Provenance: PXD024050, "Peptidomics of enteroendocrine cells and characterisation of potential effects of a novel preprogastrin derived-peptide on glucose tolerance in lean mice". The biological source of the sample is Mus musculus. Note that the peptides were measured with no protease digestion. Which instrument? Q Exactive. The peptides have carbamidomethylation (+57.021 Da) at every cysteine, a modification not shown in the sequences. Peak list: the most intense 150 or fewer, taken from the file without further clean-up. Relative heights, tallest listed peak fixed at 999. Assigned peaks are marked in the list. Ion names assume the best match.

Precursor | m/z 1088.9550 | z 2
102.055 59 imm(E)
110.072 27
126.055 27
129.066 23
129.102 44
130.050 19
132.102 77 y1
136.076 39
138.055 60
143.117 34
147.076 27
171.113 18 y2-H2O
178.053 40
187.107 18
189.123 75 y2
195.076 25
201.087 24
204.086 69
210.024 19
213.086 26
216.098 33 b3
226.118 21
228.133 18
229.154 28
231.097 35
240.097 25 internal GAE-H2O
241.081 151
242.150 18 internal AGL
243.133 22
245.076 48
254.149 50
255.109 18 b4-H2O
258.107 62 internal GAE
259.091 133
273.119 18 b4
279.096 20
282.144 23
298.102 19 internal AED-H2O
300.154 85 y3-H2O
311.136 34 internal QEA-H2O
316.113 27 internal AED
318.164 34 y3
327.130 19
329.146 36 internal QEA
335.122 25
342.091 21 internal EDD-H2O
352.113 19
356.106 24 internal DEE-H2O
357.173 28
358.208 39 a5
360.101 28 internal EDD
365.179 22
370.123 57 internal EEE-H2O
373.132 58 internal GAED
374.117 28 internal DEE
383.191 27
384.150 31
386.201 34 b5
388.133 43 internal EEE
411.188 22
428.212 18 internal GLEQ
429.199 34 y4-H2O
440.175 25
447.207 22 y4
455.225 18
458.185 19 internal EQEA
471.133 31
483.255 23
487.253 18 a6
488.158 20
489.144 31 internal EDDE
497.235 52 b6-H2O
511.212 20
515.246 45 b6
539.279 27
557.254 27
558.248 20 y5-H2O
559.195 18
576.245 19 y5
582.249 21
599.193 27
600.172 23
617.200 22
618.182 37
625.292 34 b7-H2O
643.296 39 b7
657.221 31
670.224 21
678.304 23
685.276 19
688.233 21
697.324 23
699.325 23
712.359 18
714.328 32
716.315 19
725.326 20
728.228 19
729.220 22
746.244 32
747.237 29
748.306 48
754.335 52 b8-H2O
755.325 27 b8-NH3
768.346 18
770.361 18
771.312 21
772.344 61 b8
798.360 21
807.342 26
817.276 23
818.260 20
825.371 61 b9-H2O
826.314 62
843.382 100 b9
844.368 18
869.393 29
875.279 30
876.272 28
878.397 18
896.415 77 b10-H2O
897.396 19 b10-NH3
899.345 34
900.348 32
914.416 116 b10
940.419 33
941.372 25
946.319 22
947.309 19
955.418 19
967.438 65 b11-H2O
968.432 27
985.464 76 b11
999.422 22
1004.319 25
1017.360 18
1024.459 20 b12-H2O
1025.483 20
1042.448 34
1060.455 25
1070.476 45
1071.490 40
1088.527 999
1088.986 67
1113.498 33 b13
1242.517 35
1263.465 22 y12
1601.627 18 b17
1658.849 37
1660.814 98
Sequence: SGAGLEQEAAAGAEDDEEEEGI - 99%
Mods: none
Formula: C86H133N23O43
Precursor mass error: +1.2 ppm
Backbone bonds with an ion: 15 of 21
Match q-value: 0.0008
From protein: Heterogeneous nuclear ribonucleoprotein U (Hnrnpu, Q8VEK3)
Protein's organism: Mus musculus
Precursor neutral mass: 2175.895 Da
Stretches of unproven order: S1-A3, G12-A13, E14-E17